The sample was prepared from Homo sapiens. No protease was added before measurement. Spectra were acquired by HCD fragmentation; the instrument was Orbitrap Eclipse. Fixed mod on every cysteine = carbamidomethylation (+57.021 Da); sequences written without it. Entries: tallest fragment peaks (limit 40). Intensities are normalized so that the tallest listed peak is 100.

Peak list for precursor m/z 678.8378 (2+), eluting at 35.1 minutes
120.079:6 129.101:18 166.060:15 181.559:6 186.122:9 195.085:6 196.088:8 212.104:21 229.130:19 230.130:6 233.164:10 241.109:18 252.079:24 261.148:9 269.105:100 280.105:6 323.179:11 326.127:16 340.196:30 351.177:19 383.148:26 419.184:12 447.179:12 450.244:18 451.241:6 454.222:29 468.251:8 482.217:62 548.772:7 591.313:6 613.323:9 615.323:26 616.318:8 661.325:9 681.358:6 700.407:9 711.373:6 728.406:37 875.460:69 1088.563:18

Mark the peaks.
261.148 (y2 +IE), 875.460 (y8), 1088.563 (y11 +GGV), 613.323 (y12++ +H), 269.105 (b2 +MH), 326.127 (b3 +G), 383.148 (b4 +G), 482.217 (b5 +V), 548.772 (b11++), 241.109 (a2), 454.222 (a5), 186.122 (GK internal), 195.085 (HG internal), 212.104 (PGG internal), 340.196 (PGGK internal), 351.177 (HGGV internal), 615.323 (PGGKQF internal), 120.079 (F immonium)

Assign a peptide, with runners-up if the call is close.
MHGGVPGGKQFIE (0.99)

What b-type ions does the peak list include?
b2, b3, b4, b5 and b11.

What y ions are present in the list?
y2, y8, y11 and y12.

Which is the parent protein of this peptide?
Extracellular glycoprotein lacritin (LACRT, Q9GZZ8), residues 106 to 118.

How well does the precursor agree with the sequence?
The calculated m/z comes out at 678.8401, for an error of -3.4 ppm.